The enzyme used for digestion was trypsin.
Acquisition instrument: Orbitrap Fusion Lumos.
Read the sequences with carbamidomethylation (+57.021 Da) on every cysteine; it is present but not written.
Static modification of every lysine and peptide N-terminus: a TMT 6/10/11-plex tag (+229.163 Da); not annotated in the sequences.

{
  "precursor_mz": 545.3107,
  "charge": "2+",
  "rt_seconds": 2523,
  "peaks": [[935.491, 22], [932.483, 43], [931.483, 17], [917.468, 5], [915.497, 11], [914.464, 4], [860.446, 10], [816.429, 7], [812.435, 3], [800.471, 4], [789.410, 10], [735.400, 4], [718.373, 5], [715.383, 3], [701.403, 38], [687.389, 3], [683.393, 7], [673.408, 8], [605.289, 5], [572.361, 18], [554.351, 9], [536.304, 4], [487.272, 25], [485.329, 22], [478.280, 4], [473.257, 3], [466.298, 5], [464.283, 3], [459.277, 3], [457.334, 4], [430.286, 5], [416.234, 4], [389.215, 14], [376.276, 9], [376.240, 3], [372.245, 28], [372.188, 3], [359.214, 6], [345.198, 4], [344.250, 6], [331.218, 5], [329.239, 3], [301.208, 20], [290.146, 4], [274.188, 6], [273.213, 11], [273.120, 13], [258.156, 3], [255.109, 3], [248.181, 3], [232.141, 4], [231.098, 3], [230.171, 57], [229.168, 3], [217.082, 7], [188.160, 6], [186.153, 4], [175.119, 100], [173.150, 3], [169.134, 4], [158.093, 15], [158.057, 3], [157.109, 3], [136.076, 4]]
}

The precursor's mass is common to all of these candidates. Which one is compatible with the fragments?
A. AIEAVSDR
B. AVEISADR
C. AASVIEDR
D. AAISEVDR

Option: D; peptide: AAISEVDR.

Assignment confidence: 0.99
Assignments: 175.12 -> y1 +R, 290.15 -> y2 +D, 389.22 -> y3 +V, 605.29 -> y5 +SE, 718.37 -> y6 +I, 789.41 -> y7 +A, 301.21 -> b1 +A, 372.25 -> b2 +A, 485.33 -> b3 +I, 572.36 -> b4 +S, 701.40 -> b5 +E, 800.47 -> b6 +V, 915.50 -> b7 +D, 157.11 -> y1-H2O, 158.09 -> y1-NH3, 273.12 -> y2-NH3, 372.19 -> y3-NH3, 554.35 -> b4-H2O, 683.39 -> b5-H2O, 273.21 -> a1, 344.25 -> a2, 457.33 -> a3, 673.41 -> a5, 536.30 -> p-H2O^2, 217.08 -> int(SE), 230.17 -> whole tag